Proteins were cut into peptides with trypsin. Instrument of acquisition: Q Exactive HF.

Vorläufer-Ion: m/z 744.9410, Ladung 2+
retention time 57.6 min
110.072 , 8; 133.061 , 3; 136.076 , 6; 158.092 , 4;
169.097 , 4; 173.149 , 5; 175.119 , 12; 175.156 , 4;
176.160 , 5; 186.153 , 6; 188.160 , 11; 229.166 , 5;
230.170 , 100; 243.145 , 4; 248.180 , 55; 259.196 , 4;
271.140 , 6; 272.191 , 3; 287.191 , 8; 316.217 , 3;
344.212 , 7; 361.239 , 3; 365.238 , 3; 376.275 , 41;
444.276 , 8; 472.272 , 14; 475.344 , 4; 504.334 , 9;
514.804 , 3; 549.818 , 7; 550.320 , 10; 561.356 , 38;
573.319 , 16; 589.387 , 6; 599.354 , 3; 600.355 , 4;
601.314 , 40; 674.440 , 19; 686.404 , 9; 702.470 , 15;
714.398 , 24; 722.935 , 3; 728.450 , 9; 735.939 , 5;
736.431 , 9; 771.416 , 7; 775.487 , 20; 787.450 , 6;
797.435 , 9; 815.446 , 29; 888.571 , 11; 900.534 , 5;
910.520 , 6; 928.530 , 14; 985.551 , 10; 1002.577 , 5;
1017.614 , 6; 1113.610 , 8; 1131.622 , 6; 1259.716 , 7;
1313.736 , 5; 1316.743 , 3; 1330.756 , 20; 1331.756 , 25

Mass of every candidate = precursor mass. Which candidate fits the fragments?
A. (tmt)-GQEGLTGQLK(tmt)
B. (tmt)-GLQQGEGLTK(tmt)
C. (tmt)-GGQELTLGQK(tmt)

C, i.e. (tmt)-GGQELTLGQK(tmt). b and y ions matched to peaks: 9 for A, 3 for B and 16 for C.

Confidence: very high
Assignments: cleaved tag at 230.170; a1 at 259.196; b1 at 287.191; a2 at 316.217; b2 at 344.212; y1 at 376.275; a3 at 444.276; b3 at 472.272; y2 at 504.334; y3 at 561.356; a4 at 573.319; b4 at 601.314; y4 at 674.440; a5 at 686.404; b5 at 714.398; parent-H2O^2 at 735.939; parent-NH3^2 at 736.431; y5 at 775.487; a6 at 787.450; b6-H2O at 797.435; b6 at 815.446; y6 at 888.571; a7 at 900.534; b7-H2O at 910.520; b7 at 928.530; b8 at 985.551; y7 at 1017.614; b9 at 1113.610